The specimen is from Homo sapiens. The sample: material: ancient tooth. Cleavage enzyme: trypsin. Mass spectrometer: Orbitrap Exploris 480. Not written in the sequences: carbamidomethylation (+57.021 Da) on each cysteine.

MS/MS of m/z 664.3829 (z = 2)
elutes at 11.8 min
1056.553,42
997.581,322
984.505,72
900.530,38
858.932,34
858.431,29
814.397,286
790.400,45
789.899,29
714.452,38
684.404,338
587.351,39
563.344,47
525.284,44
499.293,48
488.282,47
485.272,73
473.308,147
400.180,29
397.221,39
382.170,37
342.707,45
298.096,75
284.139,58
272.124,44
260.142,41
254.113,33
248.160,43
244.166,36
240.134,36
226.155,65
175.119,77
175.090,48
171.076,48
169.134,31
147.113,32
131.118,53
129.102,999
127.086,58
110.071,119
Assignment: AMKPWIQPKTK (99%)
Modifications: none
Theoretical neutral mass: 1326.7482 Da
Intensity explained: 49%
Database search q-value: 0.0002
From protein: Alpha-S2-casein (CSN1S2, P02663)
Position in protein: 204-214
Ions assigned: y1-H2O 129.102, y1 147.113, a2 175.090, y2 248.160, internal PWI 397.221, y4 473.308, y8^2 499.293, internal PWIQ 525.284, y9^2 563.344, y6 714.452, y7 900.530, y8 997.581